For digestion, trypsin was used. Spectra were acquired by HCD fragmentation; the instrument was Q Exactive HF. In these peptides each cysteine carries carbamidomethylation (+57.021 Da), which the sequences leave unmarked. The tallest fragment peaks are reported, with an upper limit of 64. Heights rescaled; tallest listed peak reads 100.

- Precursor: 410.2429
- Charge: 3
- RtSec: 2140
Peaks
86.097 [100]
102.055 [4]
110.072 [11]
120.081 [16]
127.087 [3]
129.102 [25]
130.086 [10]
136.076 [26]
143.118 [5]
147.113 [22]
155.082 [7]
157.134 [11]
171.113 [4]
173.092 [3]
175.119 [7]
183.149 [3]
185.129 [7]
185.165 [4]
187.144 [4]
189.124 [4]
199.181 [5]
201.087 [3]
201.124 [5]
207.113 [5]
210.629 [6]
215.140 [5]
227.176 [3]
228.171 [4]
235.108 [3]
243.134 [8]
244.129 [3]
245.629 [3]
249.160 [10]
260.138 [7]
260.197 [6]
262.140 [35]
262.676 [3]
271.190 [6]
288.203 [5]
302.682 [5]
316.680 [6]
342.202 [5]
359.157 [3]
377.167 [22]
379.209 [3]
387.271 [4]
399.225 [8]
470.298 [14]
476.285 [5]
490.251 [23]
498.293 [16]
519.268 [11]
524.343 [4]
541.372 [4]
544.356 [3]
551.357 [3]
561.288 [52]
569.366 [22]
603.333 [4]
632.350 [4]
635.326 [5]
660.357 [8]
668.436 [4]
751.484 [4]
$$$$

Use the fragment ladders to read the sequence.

Precursor record: m/z 410.2429 | charge 3+ | neutral mass 1227.707 Da.

y ladder as read from the C-terminus, with water plus a proton (19.018) as the base:
y1 147.113: +128.095 = K
y2 262.140: +115.027 = D
y3 377.167: +115.027 = D
y4 490.251: +113.084 = L/I
y5 561.288: +71.037 = A
y6 660.357: +99.069 = V
Taking the last y ion from MH+ leaves 568.36 = residues not identified by this step

In the b series, reading runs from the N-terminus and begins at a proton (1.007):
b2 228.171: +227.164 = a gap, perhaps K + V
b4 470.298: +242.127 = a gap, perhaps E + L/I, or K + N
b5 569.366: +99.068 = V
b6 668.436: +99.070 = V

Reading, N- to C-terminus: [227.164 Da][242.127 Da]VVALDDK (unresolved stretches are given as masses). L is written for L/I.

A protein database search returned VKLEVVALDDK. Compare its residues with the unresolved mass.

VK accounts for the 227.164 gap (calc. 227.163).
LE accounts for the 242.127 gap (calc. 242.127).
Whole peptide: calculated 1227.707 Da, measured 1227.707.

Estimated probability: 0.99
Peak labels: {"L/I immonium": 86.097, "y5": 561.288, "y2": 262.140, "y1-H2O": 129.102, "y4": 490.251, "y1": 147.113, "y3": 377.167, "b5": 569.366, "b4": 470.298, "AL-CO internal": 157.134, "y1-NH3": 130.086, "EVVA internal": 399.225, "LE internal": 243.134, "y6": 660.357, "AL internal": 185.129, "LEV internal": 342.202, "LE-CO internal": 215.140, "VA-CO internal": 143.118, "VA internal": 171.113, "a5": 541.372, "E immonium": 102.055, "b2": 228.171, "b6": 668.436, "y3-H2O": 359.157, "y2-H2O": 244.129, "b5-H2O": 551.357, "y4 2+": 245.629}